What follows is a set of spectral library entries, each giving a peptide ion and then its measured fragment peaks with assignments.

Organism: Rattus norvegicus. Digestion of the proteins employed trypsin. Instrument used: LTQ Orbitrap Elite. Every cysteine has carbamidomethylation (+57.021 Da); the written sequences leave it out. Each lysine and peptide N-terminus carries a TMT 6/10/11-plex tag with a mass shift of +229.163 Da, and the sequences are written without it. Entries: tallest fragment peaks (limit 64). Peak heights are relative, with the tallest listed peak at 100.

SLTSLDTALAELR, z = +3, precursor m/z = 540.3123
102.070 | 19; 102.085 | 26; 102.126 | 20; 173.092 | 31; 175.119 | 43 [y1]; 225.302 | 21; 230.170 | 52 [intact tag]; 271.176 | 28 [y2-NH3]; 288.203 | 43 [y2]; 301.059 | 31
330.757 | 28; 376.276 | 29; 429.090 | 73; 430.288 | 35 [b2]; 463.309 | 84; 488.281 | 69 [y4]; 531.334 | 33 [b3]; 545.316 | 40; 546.672 | 29; 576.346 | 27
576.394 | 57; 600.361 | 32 [b4-H2O]; 601.370 | 62 [y5]; 618.363 | 80 [b4]; 658.398 | 100; 672.408 | 47 [y6]; 731.455 | 40 [b5]; 748.480 | 30; 771.482 | 90; 799.156 | 30
846.487 | 47 [b6]; 1422.424 | 26
ID confidence: secure, 99%

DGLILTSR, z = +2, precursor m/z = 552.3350
110.071 | 11; 112.087 | 11 [immonium R-NH3]; 115.086 | 5; 116.070 | 7; 158.092 | 22 [y1-NH3]; 161.092 | 4 [internal TS-CO]; 175.119 | 70 [y1]; 176.160 | 7; 186.153 | 6; 188.160 | 6
189.087 | 7 [internal TS]; 202.118 | 4; 215.139 | 4 [internal LT]; 227.114 | 5; 227.175 | 3 [internal LI]; 230.170 | 58 [intact tag]; 245.124 | 27 [y2-NH3]; 248.181 | 8; 262.151 | 11 [y2]; 273.212 | 14
284.197 | 6 [internal GLI]; 301.207 | 8; 301.243 | 4; 328.161 | 5; 329.239 | 7; 345.197 | 29 [b1]; 346.172 | 14 [y3-NH3]; 363.198 | 9 [y3]; 376.276 | 13; 402.219 | 14 [b2]
414.290 | 4; 428.305 | 3; 459.256 | 8 [y4-NH3]; 471.312 | 4; 476.282 | 11 [y4]; 487.308 | 19 [a3]; 515.303 | 82 [b3]; 530.320 | 14; 537.330 | 4; 542.352 | 4
543.330 | 27 [prec-H2O++]; 584.398 | 3; 589.366 | 13 [y5]; 600.391 | 12 [a4]; 627.383 | 4; 628.387 | 100 [b4]; 713.478 | 5 [a5]; 715.444 | 3; 727.456 | 4; 741.470 | 43 [b5]
759.473 | 67 [y7]; 798.488 | 4; 824.509 | 7 [b6-H2O]; 842.518 | 14 [b6]; 873.562 | 4; 874.499 | 18; 928.510 | 7; 929.516 | 8; 931.523 | 7; 944.599 | 7
945.532 | 41; 946.533 | 54; 947.610 | 9; 948.542 | 60
ID confidence: secure, 99%